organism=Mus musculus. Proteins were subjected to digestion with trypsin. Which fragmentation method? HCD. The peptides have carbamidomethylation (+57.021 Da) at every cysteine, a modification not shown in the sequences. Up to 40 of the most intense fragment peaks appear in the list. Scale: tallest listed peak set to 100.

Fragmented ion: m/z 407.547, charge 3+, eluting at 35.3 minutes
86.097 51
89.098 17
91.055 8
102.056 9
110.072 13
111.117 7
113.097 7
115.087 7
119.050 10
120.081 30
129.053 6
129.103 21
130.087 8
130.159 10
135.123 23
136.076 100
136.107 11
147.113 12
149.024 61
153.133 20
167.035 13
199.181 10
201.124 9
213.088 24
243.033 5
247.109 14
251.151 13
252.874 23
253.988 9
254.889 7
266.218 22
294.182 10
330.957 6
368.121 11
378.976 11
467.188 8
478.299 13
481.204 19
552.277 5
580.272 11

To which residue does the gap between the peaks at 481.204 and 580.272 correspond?
The separation is 99.068, consistent with valine (V) at residue mass 99.068.

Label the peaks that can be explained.
86.097  immonium L/I
110.072  immonium H
135.123  y1-H2O
136.076  immonium Y
136.107  y1-NH3
153.133  y1
213.088  PD internal
251.151  b2
266.218  y2
368.121  HDD internal
467.188  HDDV internal
478.299  y4
481.204  b4
552.277  a5
580.272  b5

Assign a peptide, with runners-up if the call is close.
1. IHDDVYPDLK[Label:13C(6)] 0.99

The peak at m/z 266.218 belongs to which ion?
The identity of the m/z 266.218 peak is y2: the last 2 residues (LK), charge 1+.

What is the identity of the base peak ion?
At m/z 136.076 the ion is immonium Y, which denotes the immonium ion of tyrosine.

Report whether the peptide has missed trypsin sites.
No missed sites.